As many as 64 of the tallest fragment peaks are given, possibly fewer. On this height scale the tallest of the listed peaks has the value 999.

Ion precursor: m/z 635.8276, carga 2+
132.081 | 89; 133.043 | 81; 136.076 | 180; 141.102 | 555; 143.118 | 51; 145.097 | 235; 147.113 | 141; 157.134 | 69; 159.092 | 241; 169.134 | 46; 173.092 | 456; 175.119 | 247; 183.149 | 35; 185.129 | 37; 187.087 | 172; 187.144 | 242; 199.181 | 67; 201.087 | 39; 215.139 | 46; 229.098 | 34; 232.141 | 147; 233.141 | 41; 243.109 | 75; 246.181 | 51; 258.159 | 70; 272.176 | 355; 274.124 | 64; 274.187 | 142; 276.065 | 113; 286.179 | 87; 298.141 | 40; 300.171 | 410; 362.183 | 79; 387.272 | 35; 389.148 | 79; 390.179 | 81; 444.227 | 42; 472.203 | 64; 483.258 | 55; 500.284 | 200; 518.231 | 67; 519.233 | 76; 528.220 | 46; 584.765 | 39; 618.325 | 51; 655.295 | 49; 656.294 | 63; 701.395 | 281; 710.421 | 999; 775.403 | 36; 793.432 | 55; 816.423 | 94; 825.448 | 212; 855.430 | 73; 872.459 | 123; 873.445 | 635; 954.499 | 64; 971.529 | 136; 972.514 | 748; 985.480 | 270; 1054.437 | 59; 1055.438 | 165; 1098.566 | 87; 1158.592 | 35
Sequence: TALC(+57.02)DPLPEVR
Confidence in the match: secure
Mods: carbamidomethylation on C4
Theoretical neutral mass: 1269.6387 Da
Matched intensity: 32%
Bonds covered: 7 of 10
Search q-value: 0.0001
Taxon: Bombyx mori
Annotation: 710.421 -> y6, 173.092 -> b2, 985.480 -> y8, 175.119 -> y1, 145.097 -> a2, 825.448 -> y7, 500.284 -> y4, 274.187 -> y2, 286.179 -> b3, 1098.566 -> y9, 133.043 -> imm C(cam), 389.148 -> int LC(+57.02)D, 483.258 -> y4-NH3

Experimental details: Source species: Bombyx mori. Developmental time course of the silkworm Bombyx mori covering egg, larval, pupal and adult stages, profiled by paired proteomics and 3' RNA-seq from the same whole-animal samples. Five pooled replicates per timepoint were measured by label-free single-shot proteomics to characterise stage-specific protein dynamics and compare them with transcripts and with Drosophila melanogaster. Sample conditions: material: whole animal; time: egg, freshly laid (white); stage: egg. Protease used: trypsin. How were the spectra acquired? On Orbitrap Exploris 480, using HCD.